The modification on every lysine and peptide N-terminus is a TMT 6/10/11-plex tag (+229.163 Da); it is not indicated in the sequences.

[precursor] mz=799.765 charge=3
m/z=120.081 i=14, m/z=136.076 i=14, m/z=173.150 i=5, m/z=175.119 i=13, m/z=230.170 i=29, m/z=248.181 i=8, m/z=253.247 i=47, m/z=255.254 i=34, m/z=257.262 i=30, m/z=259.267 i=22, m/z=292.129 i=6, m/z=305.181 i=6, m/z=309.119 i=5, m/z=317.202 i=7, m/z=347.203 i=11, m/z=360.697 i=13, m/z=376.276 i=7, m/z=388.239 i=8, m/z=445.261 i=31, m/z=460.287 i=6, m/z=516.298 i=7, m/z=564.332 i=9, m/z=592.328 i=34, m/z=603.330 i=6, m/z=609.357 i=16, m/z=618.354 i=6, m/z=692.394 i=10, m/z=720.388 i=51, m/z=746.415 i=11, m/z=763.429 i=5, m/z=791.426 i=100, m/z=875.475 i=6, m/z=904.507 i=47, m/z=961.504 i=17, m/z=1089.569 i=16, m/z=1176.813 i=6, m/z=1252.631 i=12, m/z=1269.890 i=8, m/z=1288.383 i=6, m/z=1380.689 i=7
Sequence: SAGFQALIQYQSQQSAITAR, 0.99
PTMs: only the fixed ones | Calculated mass: 2396.2651 Da | Backbone bonds with an ion: 16 of 19 | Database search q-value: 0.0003 | Protein match: RRM domain-containing protein (KIW84_065166, A0A9D5A9R8) | Protein positions: 149-168 | Protein's organism: Pisum sativum | Measured neutral mass: 2396.273 Da
Assigned peaks: 175.119 -> y1, 347.203 -> y3, 460.287 -> y4, 618.354 -> y6, 746.415 -> y7, 961.504 -> y9, 1089.569 -> y10, 1252.631 -> y11, 1380.689 -> y12, 317.202 -> b1, 388.239 -> b2, 445.261 -> b3, 592.328 -> b4, 720.388 -> b5, 791.426 -> b6, 904.507 -> b7, 564.332 -> a4, 692.394 -> a5, 763.429 -> a6, 292.129 -> int QY, 120.081 -> Imm-F, 136.076 -> Imm-Y, 230.170 -> intact tag

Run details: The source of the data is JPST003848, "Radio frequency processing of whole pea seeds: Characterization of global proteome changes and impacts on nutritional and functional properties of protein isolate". The sample was obtained from Lathyrus oleraceus subsp. oleraceus. Conditions of this sample: material: seed protein isolate. The digesting enzyme was trypsin. Recorded on Q Exactive.